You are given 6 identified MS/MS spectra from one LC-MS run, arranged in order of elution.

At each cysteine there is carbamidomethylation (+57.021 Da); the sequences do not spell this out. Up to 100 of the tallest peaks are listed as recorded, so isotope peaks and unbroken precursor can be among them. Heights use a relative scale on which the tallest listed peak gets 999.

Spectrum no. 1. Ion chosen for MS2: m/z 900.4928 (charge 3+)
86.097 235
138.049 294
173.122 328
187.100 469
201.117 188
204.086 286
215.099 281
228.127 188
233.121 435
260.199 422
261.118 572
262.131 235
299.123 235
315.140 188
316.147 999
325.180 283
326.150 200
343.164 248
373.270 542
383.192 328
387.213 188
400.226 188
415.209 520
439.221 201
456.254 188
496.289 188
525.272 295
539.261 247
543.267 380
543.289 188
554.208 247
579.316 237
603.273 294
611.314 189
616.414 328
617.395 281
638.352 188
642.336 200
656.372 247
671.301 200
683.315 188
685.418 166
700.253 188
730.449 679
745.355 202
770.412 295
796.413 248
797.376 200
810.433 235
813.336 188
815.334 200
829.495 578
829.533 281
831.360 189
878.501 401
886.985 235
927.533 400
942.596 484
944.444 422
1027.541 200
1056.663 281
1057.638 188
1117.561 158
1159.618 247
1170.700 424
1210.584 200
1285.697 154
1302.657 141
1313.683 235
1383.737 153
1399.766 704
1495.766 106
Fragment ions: y2 +LK 260.199; y6 616.414; y7 +N 730.449; y8 +V 829.533; y9 +L 942.596; y10 +N 1056.663; y11 +N 1170.700; y12 +D 1285.697; y13 +N 1399.766; y16(2+) +PYI 886.985; b3 +SLD 316.147; b5 +VQ 543.267; b6 +I 656.372; b9 +TGL 927.533; b5-H2O 525.272; b6-H2O 638.352; b8-H2O 796.413; DVQ internal 343.164; L/I immonium 86.097
Best candidate: SLDVQITGLPYINDNNLVNSGVILK, 90%
Measured neutral mass: 2698.457 Da

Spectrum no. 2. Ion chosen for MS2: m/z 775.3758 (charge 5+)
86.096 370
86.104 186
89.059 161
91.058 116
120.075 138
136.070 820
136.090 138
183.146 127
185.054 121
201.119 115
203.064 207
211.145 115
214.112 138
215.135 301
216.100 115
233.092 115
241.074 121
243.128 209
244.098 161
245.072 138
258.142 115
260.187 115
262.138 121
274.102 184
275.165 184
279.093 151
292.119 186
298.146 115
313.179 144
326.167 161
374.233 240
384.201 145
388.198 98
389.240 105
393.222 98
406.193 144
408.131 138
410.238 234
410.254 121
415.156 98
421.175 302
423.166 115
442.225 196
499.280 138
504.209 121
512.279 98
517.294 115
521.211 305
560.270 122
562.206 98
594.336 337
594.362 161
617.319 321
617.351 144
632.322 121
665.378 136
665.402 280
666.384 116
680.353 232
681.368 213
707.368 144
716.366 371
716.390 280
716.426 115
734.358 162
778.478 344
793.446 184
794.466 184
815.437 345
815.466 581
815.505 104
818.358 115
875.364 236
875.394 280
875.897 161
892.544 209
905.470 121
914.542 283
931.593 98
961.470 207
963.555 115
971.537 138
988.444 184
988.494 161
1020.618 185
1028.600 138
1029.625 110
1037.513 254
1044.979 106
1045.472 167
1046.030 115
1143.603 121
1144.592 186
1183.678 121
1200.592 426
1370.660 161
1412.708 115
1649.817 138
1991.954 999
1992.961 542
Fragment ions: y3 +ELK 389.240; y4 +Q 517.294; y5 +Y 680.353; y6 +L 793.446; y8 +DE 1037.513; y9 +Y 1200.592; y11 +AV 1370.660; b2 +IE 243.128; b3 +Y 406.193; b6 +LNT 734.358; b17(2+) 1044.979; y4-H2O 499.280; y7-NH3 905.470; b6-H2O 716.366; a2 215.135; L/I immonium 86.096; b17(2+) isotope 1045.472
Best candidate: IEYLNTLSHHYYNLDDPIVSDAVYDELYQELK, 90%
Measured neutral mass: 3871.843 Da
Further peaks fit a co-eluting peptide: APLAQIAINAGYDGGVVVNEVQK, 3+, precursor 776.08. Ions: y5 617.319; y6 716.390; b8 778.478; b10 963.555; b15 1412.708

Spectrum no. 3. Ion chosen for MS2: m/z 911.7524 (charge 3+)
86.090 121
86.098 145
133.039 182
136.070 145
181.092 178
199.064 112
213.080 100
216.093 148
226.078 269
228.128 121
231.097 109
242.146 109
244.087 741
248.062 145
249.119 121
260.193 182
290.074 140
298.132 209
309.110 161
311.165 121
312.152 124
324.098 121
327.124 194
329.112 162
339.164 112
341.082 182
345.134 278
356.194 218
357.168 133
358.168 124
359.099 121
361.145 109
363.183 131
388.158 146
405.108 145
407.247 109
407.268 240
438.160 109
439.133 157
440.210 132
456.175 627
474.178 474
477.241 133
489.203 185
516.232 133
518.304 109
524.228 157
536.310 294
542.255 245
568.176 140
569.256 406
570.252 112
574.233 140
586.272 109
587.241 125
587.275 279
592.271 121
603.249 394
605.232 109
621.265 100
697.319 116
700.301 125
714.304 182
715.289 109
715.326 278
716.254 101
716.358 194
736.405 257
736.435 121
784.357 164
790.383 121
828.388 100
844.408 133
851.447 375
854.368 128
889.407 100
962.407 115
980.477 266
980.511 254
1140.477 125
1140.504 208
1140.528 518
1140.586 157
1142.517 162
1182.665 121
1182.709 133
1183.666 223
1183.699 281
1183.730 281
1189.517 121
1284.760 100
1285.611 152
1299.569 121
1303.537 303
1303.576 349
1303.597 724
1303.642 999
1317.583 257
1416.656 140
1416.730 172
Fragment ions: y2 +LK 260.193; y3 +F 407.268; y4 +E 536.310; y6 +SL 736.435; y7 +D 851.447; y8 +E 980.477; y9 +C 1140.528; y10 +Y 1303.597; y11 +I 1416.656; b2 +ET 231.097; b3 +N 345.134; b4 +E 474.178; b5 +I 587.275; b6 +Q 715.326; b8 +SC 962.407; b10 +LN 1189.517; b11 +Q 1317.583; y4-H2O 518.304; b3-H2O 327.124; b4-H2O 456.175; b5-H2O 569.256; b5-NH3 570.252; b6-H2O 697.319; b7-H2O 784.357; b11-H2O 1299.569; LNQ internal 356.194; CED internal 405.108; YCED internal 568.176; L/I immonium 86.098
Best candidate: ETNEIQSCLNQIYCEDSLEFLK, 99%
Measured neutral mass: 2732.235 Da

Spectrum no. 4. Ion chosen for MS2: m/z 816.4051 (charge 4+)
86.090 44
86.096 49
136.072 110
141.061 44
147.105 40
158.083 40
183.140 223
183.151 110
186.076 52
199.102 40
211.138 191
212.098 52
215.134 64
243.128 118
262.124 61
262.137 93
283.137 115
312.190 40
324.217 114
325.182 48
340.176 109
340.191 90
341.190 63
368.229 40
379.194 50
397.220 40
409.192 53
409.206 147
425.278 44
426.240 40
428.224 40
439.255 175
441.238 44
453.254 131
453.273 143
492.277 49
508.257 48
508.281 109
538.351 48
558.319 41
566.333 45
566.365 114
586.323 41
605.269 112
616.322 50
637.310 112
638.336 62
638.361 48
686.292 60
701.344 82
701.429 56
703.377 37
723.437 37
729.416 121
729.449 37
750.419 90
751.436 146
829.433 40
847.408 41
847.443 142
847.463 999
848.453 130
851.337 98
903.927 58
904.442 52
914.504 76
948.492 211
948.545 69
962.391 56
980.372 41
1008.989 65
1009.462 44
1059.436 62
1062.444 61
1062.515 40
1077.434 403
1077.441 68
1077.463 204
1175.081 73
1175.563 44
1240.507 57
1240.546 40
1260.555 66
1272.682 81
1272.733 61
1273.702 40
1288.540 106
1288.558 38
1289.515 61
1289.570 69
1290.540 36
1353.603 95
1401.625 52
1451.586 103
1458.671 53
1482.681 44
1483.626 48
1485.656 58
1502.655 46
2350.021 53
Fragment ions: y2 +DK 262.137; y3 +F 409.206; y4 +V 508.281; y5 +E 637.310; y7 +PL 847.463; y8 +T 948.492; y11 +PNL 1272.682; b3 +NAP 283.137; b6 +ILE 638.361; b7 +L 751.436; b8 +Y 914.504; y7-H2O 829.433; b4-NH3 379.194; b5-NH3 492.277; a7 723.437; LTP internal 312.190; LTPL internal 425.278; PLEV internal 439.255; PILE internal 453.273; PLEVF internal 586.323; PEMDGR internal 686.292; PILELY internal 729.416; L/I immonium 86.096
Best candidate: NAPILELYPEMDGRFEDPNLTPLEVFDK, 90%
Measured neutral mass: 3261.591 Da

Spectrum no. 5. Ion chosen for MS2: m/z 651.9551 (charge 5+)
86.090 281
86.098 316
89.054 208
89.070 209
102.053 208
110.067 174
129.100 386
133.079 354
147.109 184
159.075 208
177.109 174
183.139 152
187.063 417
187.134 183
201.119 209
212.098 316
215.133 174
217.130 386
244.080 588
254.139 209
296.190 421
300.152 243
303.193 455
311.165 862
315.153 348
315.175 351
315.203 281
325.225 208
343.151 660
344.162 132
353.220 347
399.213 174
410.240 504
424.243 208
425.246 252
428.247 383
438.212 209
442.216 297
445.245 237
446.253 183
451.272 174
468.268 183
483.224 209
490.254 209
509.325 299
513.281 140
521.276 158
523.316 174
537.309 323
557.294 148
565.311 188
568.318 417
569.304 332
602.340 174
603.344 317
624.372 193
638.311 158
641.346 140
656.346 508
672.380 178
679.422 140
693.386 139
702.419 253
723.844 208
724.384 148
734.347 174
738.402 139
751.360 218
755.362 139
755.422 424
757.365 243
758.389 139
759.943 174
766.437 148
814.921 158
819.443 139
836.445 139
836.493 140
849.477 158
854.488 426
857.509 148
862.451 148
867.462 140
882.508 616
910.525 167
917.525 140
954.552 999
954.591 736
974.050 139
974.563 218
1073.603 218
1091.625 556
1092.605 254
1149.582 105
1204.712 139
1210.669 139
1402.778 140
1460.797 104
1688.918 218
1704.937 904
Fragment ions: y6 602.340; y9 +GVV 857.509; y10 +P 954.552; y11 +H 1091.625; y12 +I 1204.712; y15(2+) +NSL 759.943; y17 +GE 1704.937; y19(2+) +EI 974.050; b4 445.245; b6 +PN 656.346; b7 +V 755.422; b8 +V 854.488; b12 1210.669; y11-H2O 1073.603; y11-H2O(2+) 537.309; b7-NH3 738.402; PGVV internal 353.220; PNVV internal 410.240; MPNV internal 442.216; SLIH internal 451.272; L/I immonium 86.098
Best candidate: VTIMPNVVIGEGVEIGENSLIHPGVVIADGVK, 90%
Measured neutral mass: 3254.739 Da

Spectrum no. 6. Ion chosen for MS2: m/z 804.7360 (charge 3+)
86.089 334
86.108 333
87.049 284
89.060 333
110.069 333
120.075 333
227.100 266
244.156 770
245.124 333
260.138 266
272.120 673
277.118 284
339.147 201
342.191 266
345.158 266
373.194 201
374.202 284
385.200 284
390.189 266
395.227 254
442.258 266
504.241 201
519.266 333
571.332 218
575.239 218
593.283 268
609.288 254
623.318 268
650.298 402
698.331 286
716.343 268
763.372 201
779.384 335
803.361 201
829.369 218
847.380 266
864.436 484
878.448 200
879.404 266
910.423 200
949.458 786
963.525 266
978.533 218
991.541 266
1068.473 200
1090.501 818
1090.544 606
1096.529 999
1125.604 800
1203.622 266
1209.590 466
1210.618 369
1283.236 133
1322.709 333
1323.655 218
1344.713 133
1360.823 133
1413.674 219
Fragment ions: y5 519.266; y5(2+) 260.138; y6 +M 650.298; y8 +TL 864.436; y10 +PE 1090.544; y11 +L 1203.622; b6 763.372; b8 +DA 949.458; b9 +F 1096.529; b10 +L 1209.590; b11 +L 1322.709; b6-H2O(2+) 373.194
Best candidate: KVLCDFDAFLLPETLMSGMPK, 90%
Measured neutral mass: 2411.186 Da

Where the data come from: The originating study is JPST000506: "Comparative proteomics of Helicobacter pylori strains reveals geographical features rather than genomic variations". Conditions of this sample: organism: Helicobacter pylori. The protein sample was treated with trypsin for digestion.